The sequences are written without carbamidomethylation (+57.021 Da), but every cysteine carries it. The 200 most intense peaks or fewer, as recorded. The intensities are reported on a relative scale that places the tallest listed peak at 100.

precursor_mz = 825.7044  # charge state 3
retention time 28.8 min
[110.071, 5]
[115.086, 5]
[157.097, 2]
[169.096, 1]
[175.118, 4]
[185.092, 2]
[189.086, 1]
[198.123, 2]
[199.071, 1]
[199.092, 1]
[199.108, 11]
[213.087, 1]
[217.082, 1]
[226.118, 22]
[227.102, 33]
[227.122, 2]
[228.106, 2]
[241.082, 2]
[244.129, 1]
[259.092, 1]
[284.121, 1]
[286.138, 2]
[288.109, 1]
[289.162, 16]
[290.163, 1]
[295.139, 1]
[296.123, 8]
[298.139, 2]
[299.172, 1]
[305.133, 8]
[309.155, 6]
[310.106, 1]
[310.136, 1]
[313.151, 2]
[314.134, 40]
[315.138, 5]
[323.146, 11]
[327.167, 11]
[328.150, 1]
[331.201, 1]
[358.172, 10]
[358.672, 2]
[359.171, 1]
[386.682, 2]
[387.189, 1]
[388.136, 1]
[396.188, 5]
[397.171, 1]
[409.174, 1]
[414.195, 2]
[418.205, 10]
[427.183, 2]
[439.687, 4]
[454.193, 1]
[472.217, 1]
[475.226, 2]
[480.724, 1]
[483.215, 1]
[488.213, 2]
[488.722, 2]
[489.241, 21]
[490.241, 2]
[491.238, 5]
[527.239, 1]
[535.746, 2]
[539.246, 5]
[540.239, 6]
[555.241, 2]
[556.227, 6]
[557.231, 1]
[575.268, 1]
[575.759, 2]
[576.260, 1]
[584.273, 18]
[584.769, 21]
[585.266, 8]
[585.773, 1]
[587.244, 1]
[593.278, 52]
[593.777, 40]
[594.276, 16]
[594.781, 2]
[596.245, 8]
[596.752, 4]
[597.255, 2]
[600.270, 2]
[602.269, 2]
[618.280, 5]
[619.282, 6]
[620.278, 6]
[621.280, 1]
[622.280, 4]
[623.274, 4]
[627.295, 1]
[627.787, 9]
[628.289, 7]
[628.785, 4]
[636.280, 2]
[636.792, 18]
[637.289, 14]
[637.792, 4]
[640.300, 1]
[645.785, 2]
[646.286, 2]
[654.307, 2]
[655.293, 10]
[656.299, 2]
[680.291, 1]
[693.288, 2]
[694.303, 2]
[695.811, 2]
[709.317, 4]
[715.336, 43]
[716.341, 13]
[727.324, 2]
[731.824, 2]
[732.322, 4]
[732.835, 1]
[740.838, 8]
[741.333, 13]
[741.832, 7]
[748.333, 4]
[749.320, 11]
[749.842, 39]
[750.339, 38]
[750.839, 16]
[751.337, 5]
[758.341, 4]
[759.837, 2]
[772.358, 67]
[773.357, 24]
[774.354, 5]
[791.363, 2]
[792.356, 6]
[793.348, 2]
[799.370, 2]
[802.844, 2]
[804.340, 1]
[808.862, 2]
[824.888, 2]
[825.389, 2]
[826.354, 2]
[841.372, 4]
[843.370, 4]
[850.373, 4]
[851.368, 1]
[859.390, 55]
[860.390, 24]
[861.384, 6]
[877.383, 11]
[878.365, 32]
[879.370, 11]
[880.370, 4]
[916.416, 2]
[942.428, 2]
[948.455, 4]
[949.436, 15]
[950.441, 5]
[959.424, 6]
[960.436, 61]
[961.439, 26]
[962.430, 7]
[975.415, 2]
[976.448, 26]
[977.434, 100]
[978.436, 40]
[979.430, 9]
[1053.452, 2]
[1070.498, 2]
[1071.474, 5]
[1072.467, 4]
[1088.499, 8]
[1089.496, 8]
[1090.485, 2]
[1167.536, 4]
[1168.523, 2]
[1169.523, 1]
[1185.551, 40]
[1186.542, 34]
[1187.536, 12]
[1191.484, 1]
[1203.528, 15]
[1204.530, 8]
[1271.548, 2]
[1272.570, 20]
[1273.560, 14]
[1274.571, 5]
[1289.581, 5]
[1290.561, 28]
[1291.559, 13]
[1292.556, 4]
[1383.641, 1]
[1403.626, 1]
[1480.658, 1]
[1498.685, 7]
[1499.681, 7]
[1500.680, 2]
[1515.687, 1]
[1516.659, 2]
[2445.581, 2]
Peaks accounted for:
| m/z | ion |
|---|---|
| 977.434 | b9 |
| 772.358 | y7 |
| 960.436 | y9 |
| 859.390 | y8 |
| 593.278 | y11 2+ |
| 715.336 | y6 |
| 314.134 | int PES |
| 1185.551 | y11 |
| 593.777 | y11 2+ iso1 |
| 978.436 | b9 iso1 |
| 749.842 | y14 2+ |
| 750.339 | y14 2+ iso1 |
| 227.102 | int PE |
| 878.365 | b8 |
| 1290.561 | b12 |
| 961.439 | y9 iso1 |
| 773.357 | y7 iso1 |
| 860.390 | y8 iso1 |
| 226.118 | int PQ |
| 584.769 | y11-NH3 2+ |
| 489.241 | y4 |
| 1272.570 | y12 |
| 584.273 | y11-H2O 2+ |
| 636.792 | y12 2+ |
| 289.162 | y2 |
| 750.839 | y14 2+ iso2 |
| 594.276 | y11 2+ iso2 |
| 1203.528 | b11 |
| 949.436 | a9 |
| 637.289 | y12 2+ iso1 |
| 1291.559 | b12 iso1 |
| 741.333 | y14-NH3 2+ |
| 716.341 | y6 iso1 |
| 199.108 | int PE-CO |
| 879.370 | b8 iso1 |
| 749.320 | b7 |
| 323.146 | b3 |
| 327.167 | int PQT |
| 418.205 | y3 |
| 655.293 | int PAQ(deam)EEV |
| 358.172 | y6 2+ |
| 627.787 | y12-H2O 2+ |
| 740.838 | y14-H2O 2+ |
| 1088.499 | y10 |
| 585.266 | y11-NH3 2+ iso1 |
| 1089.496 | y10 iso1 |
| 296.123 | int PES-H2O |
| 1204.530 | b11 iso1 |
| 305.133 | b3-H2O |
| 1499.681 | y14 iso1 |
| 741.832 | y14-NH3 2+ iso1 |
| 1498.685 | y14 |
| 628.289 | y12-H2O 2+ iso1 |
| 620.278 | b6 |
| 959.424 | b9-H2O |
| 556.227 | int PAQ(deam)EE |
| 309.155 | int PQT-H2O |
| 950.441 | a9 iso1 |
| 751.337 | y14 2+ iso3 |
| 315.138 | int PES iso1 |
| 618.280 | y5 |
| 110.071 | immonium H |
| 539.246 | int PESPQ |
| 1071.474 | y10-NH3 |
| 774.354 | y7 iso2 |
| 491.238 | b5 |
| 841.372 | y8-H2O |
| 439.687 | b8 2+ |
| 1292.556 | b12 iso2 |
| 843.370 | b16-H2O 2+ |
| 175.118 | y1 |
| 1167.536 | y11-H2O |
| 628.785 | y12-H2O 2+ iso2 |
| 637.792 | y12 2+ iso2 |
| 850.373 | a8 |
| 880.370 | b8 iso2 |
| 758.341 | b14 2+ |
| 645.785 | b12 2+ |
| 602.269 | b11 2+ |
| 298.139 | int PAQ(deam) |
| 799.370 | y15 2+ |
| 1168.523 | y11-NH3 |
| 386.682 | y7 2+ |
| 694.303 | b13 2+ |
| 358.672 | y6 2+ iso1 |
| 1070.498 | y10-H2O |
| 157.097 | int SP-CO |
| 1500.680 | y14 iso2 |
| 942.428 | y9-H2O |
| 535.746 | y10-H2O 2+ |
| 414.195 | int SPQT |
| 185.092 | int SP |
| 198.123 | int PQ-CO |
| 313.151 | int SPQ |
| 808.862 | b15 2+ |
| 656.299 | int PAQ(deam)EEV iso1 |
| 490.241 | y4 iso1 |
| 594.781 | y11 2+ iso3 |
| 600.270 | y5-H2O |
| 646.286 | b12 2+ iso1 |
| 427.183 | int PAQ(deam)E |
| 227.122 | int PQ iso1 |
| 228.106 | int PE iso1 |
| 241.082 | int Q(deam)E-H2O |
| 1515.687 | b14 |
| 1169.523 | y11-NH3 iso1 |
| 295.139 | int SPQ-H2O |
| 1480.658 | y14-H2O |
| 199.071 | int ES-H2O |
| 284.121 | int GPE |
| 621.280 | b6 iso1 |
| 472.217 | y4-NH3 |
| 557.231 | int PAQ(deam)EE iso1 |
| 259.092 | int Q(deam)E |
| 585.773 | y11-NH3 2+ iso2 |
| 217.082 | int ES |
| 189.086 | int TS |
| 480.724 | y9 2+ |
| 359.171 | y6 2+ iso2 |
| 388.136 | int Q(deam)EE |
| 169.096 | int PA |
| 290.163 | y2 iso1 |
Ranked matches:
* GQHPAQ(deam)EEVPESPQTSGPEAENR (almost certain)
PTMs: deamidation on Q6; Theoretical neutral mass: 2474.0946 Da; Residues the ladder does not order: G1-H3, P4-A5, P10-E11

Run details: The sample was prepared from Homo sapiens. Note that fragmentation was by HCD.